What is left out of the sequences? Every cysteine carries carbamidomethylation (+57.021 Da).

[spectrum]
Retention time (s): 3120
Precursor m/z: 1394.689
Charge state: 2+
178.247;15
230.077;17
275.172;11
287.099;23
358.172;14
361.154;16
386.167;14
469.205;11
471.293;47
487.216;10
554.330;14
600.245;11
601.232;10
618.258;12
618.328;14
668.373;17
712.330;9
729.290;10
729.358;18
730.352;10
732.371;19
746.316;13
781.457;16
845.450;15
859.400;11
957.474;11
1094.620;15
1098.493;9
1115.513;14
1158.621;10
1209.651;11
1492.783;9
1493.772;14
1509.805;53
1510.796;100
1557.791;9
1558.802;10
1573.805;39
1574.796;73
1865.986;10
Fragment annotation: 275.172 is y3 +GAK, 471.293 is y5 +PV, 618.328 is y6 +M(+15.99), 732.371 is y7 +N, 845.450 is y8 +L, 1158.621 is y11 +EAL, 1574.796 is y15, 230.077 is b2 +ND, 287.099 is b3 +G, 386.167 is b4 +V, 487.216 is b5 +T, 618.258 is b6 +M, 746.316 is b7 +Q, 859.400 is b8 +I, 1115.513 is b11 +GQA, 554.330 is y6-CH4SO, 668.373 is y7-CH4SO, 781.457 is y8-CH4SO, 1094.620 is y11-CH4SO, 1209.651 is y12-CH4SO, 1510.796 is y15-CH4SO, 1865.986 is y19-CH4SO, 469.205 is b5-H2O, 600.245 is b6-H2O, 601.232 is b6-NH3, 729.290 is b7-NH3, 1098.493 is b11-NH3, 358.172 is a4, 361.154 is int TMQ
Putative peptide: NDGVTMQIGQAVPGFN(+0.98)EALLNM(+15.99)PVGAK (70%); else NDGVTMQIGQAVPGFNEALLNM(+15.99)PVGAK with an M+1 precursor (25%)
Deamidation and a 13C precursor both add about 1 Da.

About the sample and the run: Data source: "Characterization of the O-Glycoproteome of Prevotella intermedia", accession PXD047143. Species of origin: Prevotella intermedia ATCC 25611 = DSM 20706. Conditions of this sample: strain: ATCC 25611. The peptides result from digestion with trypsin. The measurements were made on Orbitrap Fusion Lumos.